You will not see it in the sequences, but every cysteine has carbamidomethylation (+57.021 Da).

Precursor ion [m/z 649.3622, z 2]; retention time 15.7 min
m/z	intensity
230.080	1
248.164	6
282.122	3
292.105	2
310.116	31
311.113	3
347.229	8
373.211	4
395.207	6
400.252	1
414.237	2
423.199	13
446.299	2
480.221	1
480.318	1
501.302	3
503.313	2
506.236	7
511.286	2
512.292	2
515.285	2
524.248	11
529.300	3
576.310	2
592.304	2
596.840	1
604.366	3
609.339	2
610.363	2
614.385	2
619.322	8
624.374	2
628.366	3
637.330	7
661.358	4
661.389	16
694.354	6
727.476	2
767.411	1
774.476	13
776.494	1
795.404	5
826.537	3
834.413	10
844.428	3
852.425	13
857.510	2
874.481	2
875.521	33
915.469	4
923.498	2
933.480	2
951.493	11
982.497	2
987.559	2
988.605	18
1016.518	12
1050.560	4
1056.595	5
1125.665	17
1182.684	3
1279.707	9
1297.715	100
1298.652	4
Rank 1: DGHITLGTGVVTK (very strong, 99%)
PTMs: none
Calculated mass: 1296.7038 Da
Intensity explained: 81%
Bonds covered: 12 of 12
Order not shown by the fragments: none
Fragment assignments: 248.164 [y2] | 347.229 [y3] | 446.299 [y4] | 503.313 [y5] | 604.366 [y6] | 661.389 [y7] | 774.476 [y8] | 875.521 [y9] | 988.605 [y10] | 1125.665 [y11] | 1182.684 [y12] | 310.116 [b3] | 423.199 [b4] | 524.248 [b5] | 637.330 [b6] | 694.354 [b7] | 795.404 [b8] | 852.425 [b9] | 951.493 [b10] | 1050.560 [b11] | 576.310 [b12^2] | 857.510 [y9-H2O] | 292.105 [b3-H2O] | 506.236 [b5-H2O] | 619.322 [b6-H2O] | 834.413 [b9-H2O] | 933.480 [b10-H2O] | 282.122 [a3] | 395.207 [a4] | 609.339 [a6] | 767.411 [a8] | 923.498 [a10] | 1297.715 [precursor] | 373.211 [internal-TLGT]

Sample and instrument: Proteins were cut into peptides with trypsin. MS instrument: timsTOF Pro.